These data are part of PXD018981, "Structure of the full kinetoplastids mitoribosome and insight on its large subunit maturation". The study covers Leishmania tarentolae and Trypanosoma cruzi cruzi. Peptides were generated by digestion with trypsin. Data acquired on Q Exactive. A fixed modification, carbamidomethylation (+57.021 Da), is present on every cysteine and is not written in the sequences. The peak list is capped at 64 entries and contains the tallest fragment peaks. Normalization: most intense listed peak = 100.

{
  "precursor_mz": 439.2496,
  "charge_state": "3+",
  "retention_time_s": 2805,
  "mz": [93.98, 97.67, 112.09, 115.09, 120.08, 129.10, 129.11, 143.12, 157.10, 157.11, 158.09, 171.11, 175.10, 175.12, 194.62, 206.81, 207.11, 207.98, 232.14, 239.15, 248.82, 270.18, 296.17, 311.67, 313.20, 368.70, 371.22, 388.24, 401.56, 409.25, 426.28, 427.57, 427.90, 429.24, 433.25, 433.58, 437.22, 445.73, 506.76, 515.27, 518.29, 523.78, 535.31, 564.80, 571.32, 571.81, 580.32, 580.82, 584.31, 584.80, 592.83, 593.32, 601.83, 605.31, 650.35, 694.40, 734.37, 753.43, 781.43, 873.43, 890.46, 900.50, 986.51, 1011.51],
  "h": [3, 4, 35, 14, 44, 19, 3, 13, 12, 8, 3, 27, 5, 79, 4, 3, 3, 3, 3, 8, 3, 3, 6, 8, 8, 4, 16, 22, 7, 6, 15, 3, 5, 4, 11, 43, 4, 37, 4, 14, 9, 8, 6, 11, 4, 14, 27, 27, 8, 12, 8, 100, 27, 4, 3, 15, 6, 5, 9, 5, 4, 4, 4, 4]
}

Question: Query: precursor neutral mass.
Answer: The calculation (m/z − 1.00728) × 3 returns 1314.727 Da.

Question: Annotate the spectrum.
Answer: imm R-NH3 112.09 | imm F 120.08 | GV-CO internal 129.10 | a2+ 143.12 | GV internal 157.10 | y1-H2O+ 157.11 | y1-NH3+ 158.09 | b2+ 171.11 | y1+ 175.12 | y3++ 194.62 | b3+ 270.18 | y5++ 311.67 | GVR internal 313.20 | y3-NH3+ 371.22 | y3+ 388.24 | b4-NH3+ 409.25 | b4+ 426.28 | precursor-H2O+++ 433.25 | precursor-NH3+++ 433.58 | y8-NH3++ 437.22 | y8++ 445.73 | y9-NH3++ 515.27 | y4-NH3+ 518.29 | y9++ 523.78 | y4+ 535.31 | y10-NH3++ 564.80 | b11++ 571.32 | y11-H2O++ 592.83 | y11-NH3++ 593.32 | y11++ 601.83 | y5-NH3+ 605.31 | b7+ 694.40 | a8+ 753.43 | b8+ 781.43 | y8-NH3+ 873.43 | y8+ 890.46

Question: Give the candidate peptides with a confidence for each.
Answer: LGVRPGNSFGRR
Conf.: 0.99

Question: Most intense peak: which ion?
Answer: Peak m/z 593.32 -> y11-NH3++: the last 11 residues (GVRPGNSFGRR), charge 2+ after loss of ammonia.

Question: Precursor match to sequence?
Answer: The computed m/z is 439.2496; the error is therefore +0.1 ppm.

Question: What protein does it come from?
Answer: Uncharacterized protein (LtaPh_0801200, A0A640KAH6, Leishmania tarentolae), residues 250 to 261.

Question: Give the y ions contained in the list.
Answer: y1, y3, y4, y5, y8, y9 and y11.